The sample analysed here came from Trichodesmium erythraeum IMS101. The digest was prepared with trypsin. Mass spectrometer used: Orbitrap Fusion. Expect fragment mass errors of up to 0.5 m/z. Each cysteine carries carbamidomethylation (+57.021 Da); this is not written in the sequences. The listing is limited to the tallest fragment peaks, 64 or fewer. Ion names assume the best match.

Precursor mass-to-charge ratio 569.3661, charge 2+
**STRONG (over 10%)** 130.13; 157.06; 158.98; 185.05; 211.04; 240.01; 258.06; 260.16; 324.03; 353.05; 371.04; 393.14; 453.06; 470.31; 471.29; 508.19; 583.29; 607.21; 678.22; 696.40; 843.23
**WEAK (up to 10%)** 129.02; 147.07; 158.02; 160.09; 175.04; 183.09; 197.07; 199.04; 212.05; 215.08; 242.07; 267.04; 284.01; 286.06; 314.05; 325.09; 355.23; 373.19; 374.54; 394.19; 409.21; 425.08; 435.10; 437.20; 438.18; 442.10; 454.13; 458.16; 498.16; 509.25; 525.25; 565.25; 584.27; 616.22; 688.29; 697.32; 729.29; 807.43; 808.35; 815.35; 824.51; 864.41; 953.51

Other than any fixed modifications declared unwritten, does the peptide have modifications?
No modifications to list.

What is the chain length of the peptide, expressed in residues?
Its length is 10 residues.

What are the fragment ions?
y1 +K 147.07
y2 +L 260.16
y3 +L 373.19
y4 +P 470.31
y5 +I 583.29
y6 +L 696.40
y7 +Q 824.51
y8 +E 953.51
b2 +AI 185.05
b3 +E 314.05
b4 +Q 442.10
y1-H2O 129.02
y2-H2O 242.07
y3-H2O 355.23
y7-NH3 807.43
b4-NH3 425.08
a2 157.06
a3 286.06
y4 isotope 471.29
y5 isotope 584.27
y6 isotope 697.32
y7-NH3 isotope 808.35

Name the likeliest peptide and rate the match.
AIEQLIPLLK - confident, 99%

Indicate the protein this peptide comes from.
Peptidase C14, caspase catalytic subunit p20 (Tery_1841, Q114H7), residues 634 to 643.

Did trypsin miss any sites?
The peptide contains none.

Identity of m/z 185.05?
You are looking at b2 at m/z 185.05, which corresponds to the first 2 residues (AI), charge 1+.

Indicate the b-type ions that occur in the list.
b2, b3 and b4.